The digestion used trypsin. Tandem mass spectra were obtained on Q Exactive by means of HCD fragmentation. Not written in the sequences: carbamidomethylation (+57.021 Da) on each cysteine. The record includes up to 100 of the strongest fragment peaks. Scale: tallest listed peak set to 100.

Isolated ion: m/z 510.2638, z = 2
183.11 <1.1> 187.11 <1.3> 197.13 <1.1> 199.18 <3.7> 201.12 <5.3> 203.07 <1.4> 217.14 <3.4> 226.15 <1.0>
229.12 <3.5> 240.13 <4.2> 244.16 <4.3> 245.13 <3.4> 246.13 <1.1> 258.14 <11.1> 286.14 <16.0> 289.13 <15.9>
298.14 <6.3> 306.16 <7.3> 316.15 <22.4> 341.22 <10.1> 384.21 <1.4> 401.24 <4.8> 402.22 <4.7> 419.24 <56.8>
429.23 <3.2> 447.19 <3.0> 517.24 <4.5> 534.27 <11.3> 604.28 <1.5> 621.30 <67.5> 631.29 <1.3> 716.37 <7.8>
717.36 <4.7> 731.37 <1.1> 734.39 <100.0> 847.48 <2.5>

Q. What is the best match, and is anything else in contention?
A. DGILSDLMR
Confidence: 99%

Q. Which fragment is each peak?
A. 183.11 (LS-H2O internal) | 201.12 (LS internal) | 203.07 (SD internal) | 217.14 (LM-CO internal) | 229.12 (DL internal) | 245.13 (LM internal) | 258.14 (a(3)) | 286.14 (b(3)) | 289.13 (y(2)-NH3) | 298.14 (LSD-H2O internal) | 306.16 (y(2)) | 316.15 (LSD internal) | 402.22 (y(3)-NH3) | 419.24 (y(3)) | 429.23 (ILSD internal) | 447.19 (SDLM internal) | 517.24 (y(4)-NH3) | 534.27 (y(4)) | 604.28 (y(5)-NH3) | 621.30 (y(5)) | 716.37 (y(6)-H2O) | 717.36 (y(6)-NH3) | 734.39 (y(6)) | 847.48 (y(7))

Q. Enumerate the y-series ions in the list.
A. y2, y3, y4, y5, y6 and y7.